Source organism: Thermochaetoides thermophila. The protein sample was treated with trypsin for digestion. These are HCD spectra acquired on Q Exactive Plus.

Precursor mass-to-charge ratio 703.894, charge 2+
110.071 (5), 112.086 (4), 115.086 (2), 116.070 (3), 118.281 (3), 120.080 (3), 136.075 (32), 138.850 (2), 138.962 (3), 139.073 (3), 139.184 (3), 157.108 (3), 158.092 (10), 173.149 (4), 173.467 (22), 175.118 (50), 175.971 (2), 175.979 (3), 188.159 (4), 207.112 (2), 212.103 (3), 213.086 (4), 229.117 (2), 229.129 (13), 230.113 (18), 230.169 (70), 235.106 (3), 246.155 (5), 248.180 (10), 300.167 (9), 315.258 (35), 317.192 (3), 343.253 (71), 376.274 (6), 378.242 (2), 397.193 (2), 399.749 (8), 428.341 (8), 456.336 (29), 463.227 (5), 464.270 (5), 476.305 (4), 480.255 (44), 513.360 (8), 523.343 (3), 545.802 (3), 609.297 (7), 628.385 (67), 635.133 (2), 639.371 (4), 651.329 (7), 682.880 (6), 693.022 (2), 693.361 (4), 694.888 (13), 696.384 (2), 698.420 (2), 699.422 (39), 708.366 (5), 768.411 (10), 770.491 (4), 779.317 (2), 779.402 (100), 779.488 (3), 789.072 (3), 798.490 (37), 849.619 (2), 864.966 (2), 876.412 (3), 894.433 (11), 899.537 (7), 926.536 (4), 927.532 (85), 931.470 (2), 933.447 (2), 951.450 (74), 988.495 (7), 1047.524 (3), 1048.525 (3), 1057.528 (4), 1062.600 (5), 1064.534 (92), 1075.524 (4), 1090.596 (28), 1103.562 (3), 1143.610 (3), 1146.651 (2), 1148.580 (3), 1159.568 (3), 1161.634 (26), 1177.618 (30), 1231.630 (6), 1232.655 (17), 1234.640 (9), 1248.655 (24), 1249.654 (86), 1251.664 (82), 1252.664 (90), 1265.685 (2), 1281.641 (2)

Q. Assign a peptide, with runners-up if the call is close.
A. (tmt)-LIGDAVEYAAR - 0.99

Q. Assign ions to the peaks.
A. 175.118 y1, 246.155 y2, 317.192 y3, 480.255 y4, 609.297 y5, 708.366 y6, 779.402 y7, 894.433 y8, 951.450 y9, 1064.534 y10, 343.253 b1, 456.336 b2, 513.360 b3, 628.385 b4, 699.422 b5, 798.490 b6, 927.532 b7, 1090.596 b8, 1161.634 b9, 157.108 y1-H2O, 158.092 y1-NH3, 229.129 y2-NH3, 300.167 y3-NH3, 463.227 y4-NH3, 876.412 y8-H2O, 933.447 y9-H2O, 315.258 a1, 428.341 a2, 770.491 a6, 899.537 a7, 1062.600 a8, 694.888 parent-H2O++, 207.112 internal YA-CO, 229.117 internal VE, 235.106 internal YA, 112.086 Imm-R-NH3, 136.075 Imm-Y, 230.169 whole tag

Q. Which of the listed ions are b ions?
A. b1, b2, b3, b4, b5, b6, b7, b8 and b9.